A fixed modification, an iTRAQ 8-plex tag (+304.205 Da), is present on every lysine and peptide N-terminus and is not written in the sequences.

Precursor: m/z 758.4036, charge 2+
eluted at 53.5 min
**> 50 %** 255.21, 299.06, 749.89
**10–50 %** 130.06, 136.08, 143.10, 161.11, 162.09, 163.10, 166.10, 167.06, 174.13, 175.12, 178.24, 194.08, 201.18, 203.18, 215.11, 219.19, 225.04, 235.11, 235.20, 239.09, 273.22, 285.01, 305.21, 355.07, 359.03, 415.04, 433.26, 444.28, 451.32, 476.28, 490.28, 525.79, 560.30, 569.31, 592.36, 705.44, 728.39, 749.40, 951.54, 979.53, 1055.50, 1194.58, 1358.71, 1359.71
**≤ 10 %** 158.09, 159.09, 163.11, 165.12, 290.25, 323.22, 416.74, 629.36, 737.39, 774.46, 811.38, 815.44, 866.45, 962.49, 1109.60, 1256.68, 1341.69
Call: RGGAWFASFGR
Confidence: near certain
Backbone bonds with an ion: 6 of 10; Protein match: NADH dehydrogenase [ubiquinone] flavoprotein 1, mitochondrial (NDUFV1, P25708); Residues: 257-267; Measured neutral mass: 1514.793 Da; Stretches of unproven order: G2-W5, F9-G10
Identified fragments: 749.89 = prec-NH3++, 1055.50 = y10+, 175.12 = y1+, 525.79 = b7++, 749.40 = prec-H2O++, 569.31 = b8++, 490.28 = b6++, 560.30 = b8-H2O++, 215.11 = y2-NH3+, 979.53 = b6+, 951.54 = a6+, 159.09 = imm W, 815.44 = b5-NH3+, 1341.69 = b10+, 416.74 = b5++, 629.36 = b4-NH3+, 158.09 = y1-NH3+

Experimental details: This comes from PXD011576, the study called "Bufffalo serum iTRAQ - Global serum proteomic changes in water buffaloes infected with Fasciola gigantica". Organism of origin: Bos taurus. Serum depleted of abundant proteins (ProteoMiner), trypsin digested, iTRAQ 8-plex labelled, pooled, high-pH reversed-phase fractionated; nanoLC C18 on Orbitrap Fusion Lumos, positive DDA. Recorded for this sample: material: serum; extract: abundant protein depletion (ProteoMiner), tryptic peptides. The peptides come from proteins digested with trypsin. How were the ions fragmented? By HCD.